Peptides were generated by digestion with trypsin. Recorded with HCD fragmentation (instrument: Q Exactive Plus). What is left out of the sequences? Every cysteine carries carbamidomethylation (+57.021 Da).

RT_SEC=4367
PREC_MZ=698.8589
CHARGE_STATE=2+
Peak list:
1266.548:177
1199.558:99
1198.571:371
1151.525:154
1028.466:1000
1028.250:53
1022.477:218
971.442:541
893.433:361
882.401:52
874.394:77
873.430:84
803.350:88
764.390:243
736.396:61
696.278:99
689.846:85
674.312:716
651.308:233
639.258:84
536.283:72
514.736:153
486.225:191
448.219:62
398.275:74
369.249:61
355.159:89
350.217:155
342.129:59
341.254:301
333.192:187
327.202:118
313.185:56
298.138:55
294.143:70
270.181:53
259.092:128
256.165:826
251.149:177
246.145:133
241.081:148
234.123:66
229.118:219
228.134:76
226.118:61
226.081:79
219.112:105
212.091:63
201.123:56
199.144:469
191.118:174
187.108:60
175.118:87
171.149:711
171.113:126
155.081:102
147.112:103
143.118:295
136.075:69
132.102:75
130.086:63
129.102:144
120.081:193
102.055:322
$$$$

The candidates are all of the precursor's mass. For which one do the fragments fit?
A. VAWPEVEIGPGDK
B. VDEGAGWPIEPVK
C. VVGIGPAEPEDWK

Candidate C: VVGIGPAEPEDWK. Matching b and y ions: 2 for A, 2 for B and 14 for C.

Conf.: 0.99
Fragment annotation:
m/z 102.055: imm. E
m/z 129.102: y1-H2O
m/z 130.086: y1-NH3
m/z 143.118: int GI-CO
m/z 147.112: y1
m/z 155.081: int GP
m/z 171.113: int GI
m/z 171.149: a2
m/z 199.144: b2
m/z 226.118: int GPA
m/z 228.134: int GIG
m/z 256.165: b3
m/z 270.181: int VGI
m/z 298.138: int PAE
m/z 327.202: int VGIG
m/z 333.192: y2
m/z 341.254: a4
m/z 342.129: int PED
m/z 355.159: int GPAE
m/z 369.249: b4
m/z 448.219: y3
m/z 486.225: y8++
m/z 514.736: y9++
m/z 639.258: int PAEPED
m/z 674.312: y5
m/z 689.846: p-H2O++
m/z 803.350: y6
m/z 874.394: y7
m/z 971.442: y8
m/z 1028.466: y9
m/z 1198.571: y11